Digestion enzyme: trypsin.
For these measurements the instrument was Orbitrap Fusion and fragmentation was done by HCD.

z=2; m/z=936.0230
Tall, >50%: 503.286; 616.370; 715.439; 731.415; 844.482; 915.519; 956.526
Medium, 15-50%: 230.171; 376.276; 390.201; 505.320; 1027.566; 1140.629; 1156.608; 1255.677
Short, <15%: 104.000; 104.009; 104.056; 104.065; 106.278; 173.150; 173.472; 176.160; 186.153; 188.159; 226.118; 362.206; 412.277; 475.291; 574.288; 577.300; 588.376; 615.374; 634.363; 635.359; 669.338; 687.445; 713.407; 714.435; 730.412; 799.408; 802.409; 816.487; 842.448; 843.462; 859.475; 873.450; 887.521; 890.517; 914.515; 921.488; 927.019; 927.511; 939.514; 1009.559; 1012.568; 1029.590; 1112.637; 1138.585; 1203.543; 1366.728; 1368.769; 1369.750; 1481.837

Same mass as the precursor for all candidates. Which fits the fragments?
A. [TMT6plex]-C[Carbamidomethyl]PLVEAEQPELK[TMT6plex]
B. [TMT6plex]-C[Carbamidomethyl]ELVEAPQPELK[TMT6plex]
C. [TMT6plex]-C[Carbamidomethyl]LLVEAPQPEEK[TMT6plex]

Answer: C
Number of matched b and y ions: 4 for A, 5 for B and 20 for C.

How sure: 99%
Identified fragments:
int. PQ	226.118
tag ion	230.171
a1	362.206
y1	376.276
b1	390.201
a2	475.291
b2	503.286
y2	505.320
a3	588.376
b3	616.370
y3	634.363
a4	687.445
y4-18	713.407
b4	715.439
y4	731.415
a5	816.487
y5-17	842.448
b5	844.482
y5	859.475
a6	887.521
b6	915.519
p-18(2+)	927.019
p-17(2+)	927.511
y6	956.526
y7-18	1009.559
b7	1012.568
y7	1027.566
a8	1112.637
b8	1140.629
y8	1156.608
y9	1255.677
b10	1366.728
y10	1368.769
y11	1481.837